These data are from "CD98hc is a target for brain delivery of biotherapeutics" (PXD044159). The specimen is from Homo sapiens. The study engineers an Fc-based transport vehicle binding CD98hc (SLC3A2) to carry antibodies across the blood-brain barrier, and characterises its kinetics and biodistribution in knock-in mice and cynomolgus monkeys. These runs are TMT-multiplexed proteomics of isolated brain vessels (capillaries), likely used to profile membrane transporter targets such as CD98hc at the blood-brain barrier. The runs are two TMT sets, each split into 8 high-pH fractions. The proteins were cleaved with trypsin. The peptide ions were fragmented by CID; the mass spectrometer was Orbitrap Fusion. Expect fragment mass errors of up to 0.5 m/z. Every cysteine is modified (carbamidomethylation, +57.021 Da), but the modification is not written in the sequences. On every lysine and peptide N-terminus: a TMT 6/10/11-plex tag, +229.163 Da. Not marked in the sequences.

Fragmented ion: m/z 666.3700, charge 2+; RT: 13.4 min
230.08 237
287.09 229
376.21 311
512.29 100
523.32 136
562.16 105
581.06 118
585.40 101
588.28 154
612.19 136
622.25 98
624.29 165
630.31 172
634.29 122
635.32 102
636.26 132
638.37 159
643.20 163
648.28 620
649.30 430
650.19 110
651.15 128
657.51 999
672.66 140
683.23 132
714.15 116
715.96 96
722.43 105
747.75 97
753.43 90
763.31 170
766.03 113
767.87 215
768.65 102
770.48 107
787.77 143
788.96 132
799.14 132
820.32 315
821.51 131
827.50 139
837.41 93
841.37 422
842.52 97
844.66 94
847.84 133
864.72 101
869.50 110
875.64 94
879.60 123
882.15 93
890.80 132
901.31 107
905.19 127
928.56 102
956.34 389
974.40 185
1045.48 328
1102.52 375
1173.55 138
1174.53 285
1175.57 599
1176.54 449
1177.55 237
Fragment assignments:
  376.21 y1
  562.16 y3
  649.30 y4
  763.31 y5
  820.32 y6
  1045.48 y8
  523.32 y8^2+
  287.09 b1
  512.29 b3
  683.23 b5
  956.34 b8
  657.51 parent-18^2+
  650.19 y4 iso1
  821.51 y6 iso1
Top candidate: GPQGNSGEK - firm, 99%
Mass error: +0.6 ppm; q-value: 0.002; Source protein: Collagen alpha-1(XVI) chain (COL16A1, Q07092); Residues: 1141-1149; Species: Homo sapiens; Neutral mass: 1330.725 Da; Order not fixed by the main ion series: P2-Q3, G7-E8